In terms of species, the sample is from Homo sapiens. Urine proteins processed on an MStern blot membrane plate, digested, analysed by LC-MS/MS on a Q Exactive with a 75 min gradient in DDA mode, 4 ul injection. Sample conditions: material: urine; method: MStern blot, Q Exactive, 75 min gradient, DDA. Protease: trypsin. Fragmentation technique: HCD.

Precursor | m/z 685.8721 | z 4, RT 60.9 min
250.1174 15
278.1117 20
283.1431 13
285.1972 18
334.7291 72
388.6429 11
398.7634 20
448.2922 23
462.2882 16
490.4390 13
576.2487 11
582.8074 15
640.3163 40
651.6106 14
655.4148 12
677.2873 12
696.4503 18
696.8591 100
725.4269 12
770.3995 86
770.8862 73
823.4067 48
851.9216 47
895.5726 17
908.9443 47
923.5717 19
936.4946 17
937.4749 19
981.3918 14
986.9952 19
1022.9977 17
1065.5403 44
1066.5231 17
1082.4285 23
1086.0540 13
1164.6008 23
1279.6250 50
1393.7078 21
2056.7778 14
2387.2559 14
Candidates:
1) ARKQIVAGVNYFLDVELGRTTC[+57.0215]TK with an M+1 precursor [high]
PTMs: carbamidomethylation on C22
Formula: C120H199N35O36S
Matched intensity: 57%
Backbone bonds with an ion: 11 of 23
Neutral mass: 2739.459 Da (M+1 peak)
Ions assigned:
250.1174 15 internal NY-CO
278.1117 20 internal NY
283.1431 13 ?
285.1972 18 ?
334.7291 72 ?
388.6429 11 ?
398.7634 20 ?
448.2922 23 ?
462.2882 16 b9²⁺
490.4390 13 ?
576.2487 11 ?
582.8074 15 y10²⁺
640.3163 40 y11²⁺
651.6106 14 ?
655.4148 12 ?
677.2873 12 ?
696.4503 18 b6
696.8591 100 y12²⁺
725.4269 12 ?
770.3995 86 y13²⁺
770.8862 73 ?
823.4067 48 y7
851.9216 47 y14²⁺
895.5726 17 ?
908.9443 47 y15²⁺
923.5717 19 b9
936.4946 17 y8
937.4749 19 ?
981.3918 14 ?
986.9952 19 y17²⁺
1022.9977 17 ?
1065.5403 44 y9
1066.5231 17 ?
1082.4285 23 ?
1086.0540 13 ?
1164.6008 23 y10
1279.6250 50 y11
1393.7078 21 ?
2056.7778 14 ?
2387.2559 14 ?